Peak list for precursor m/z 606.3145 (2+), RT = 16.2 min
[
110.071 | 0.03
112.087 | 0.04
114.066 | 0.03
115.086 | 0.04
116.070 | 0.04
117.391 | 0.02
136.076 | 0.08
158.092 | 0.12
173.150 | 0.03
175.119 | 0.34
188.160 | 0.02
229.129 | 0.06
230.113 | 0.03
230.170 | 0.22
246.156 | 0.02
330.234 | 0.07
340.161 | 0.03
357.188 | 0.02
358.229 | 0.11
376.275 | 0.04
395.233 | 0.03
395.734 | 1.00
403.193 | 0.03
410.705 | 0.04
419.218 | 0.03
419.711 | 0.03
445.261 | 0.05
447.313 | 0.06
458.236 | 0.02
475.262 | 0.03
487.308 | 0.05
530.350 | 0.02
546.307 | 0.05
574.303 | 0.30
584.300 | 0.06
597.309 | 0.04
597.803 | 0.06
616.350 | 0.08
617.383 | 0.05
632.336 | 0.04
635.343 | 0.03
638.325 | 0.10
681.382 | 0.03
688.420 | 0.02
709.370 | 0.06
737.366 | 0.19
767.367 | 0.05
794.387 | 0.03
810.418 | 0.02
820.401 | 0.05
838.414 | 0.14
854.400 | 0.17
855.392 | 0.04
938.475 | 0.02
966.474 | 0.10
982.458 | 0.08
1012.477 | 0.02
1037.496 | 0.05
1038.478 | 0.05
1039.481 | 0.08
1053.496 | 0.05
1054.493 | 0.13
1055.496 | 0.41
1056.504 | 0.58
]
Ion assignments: 175.119 -> y1 +R; 246.156 -> y2 +A; 475.262 -> y4 +TQ; 638.325 -> y5 +Y; 767.367 -> y6 +E; 854.400 -> y7 +S; 358.229 -> b1 +(tmt)-Q; 445.261 -> b2 +S; 574.303 -> b3 +E; 737.366 -> b4 +Y; 838.414 -> b5 +T; 966.474 -> b6 +Q; 158.092 -> y1-NH3; 229.129 -> y2-NH3; 357.188 -> y3-NH3; 458.236 -> y4-NH3; 820.401 -> b5-H2O; 330.234 -> a1; 546.307 -> a3; 709.370 -> a4; 810.418 -> a5; 938.475 -> a6; 597.309 -> parent-H2O^2; 597.803 -> parent-NH3^2; 112.087 -> immonium R-NH3; 136.076 -> immonium Y; 230.170 -> whole tag
Candidate peptides:
  (tmt)-QSEYTQAR (prob. 0.99)
Modified residues: a TMT 6/10/11-plex tag on the N-terminus | Chemical formula: C48[13C]4H83N14[15N]O18 | Monoisotopic mass: 1210.6145 Da | Precursor mass error: -0.0 ppm | Cleavages seen: 7 of 7 | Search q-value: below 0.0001 | Protein: Isoform 2 of Sarcalumenin (Srl, Q7TQ48-1) | Organism: Mus musculus | Measured neutral mass: 1210.614 Da | Stretches of unproven order: none

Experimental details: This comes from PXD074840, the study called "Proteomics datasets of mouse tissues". The sample analysed here came from Mus musculus. Conditions of this sample: strain: C57BL/6N; sex: male and female mixed in TMT set. Digestion was done with trypsin. Instrument: Orbitrap Exploris 240 (fragmentation by HCD).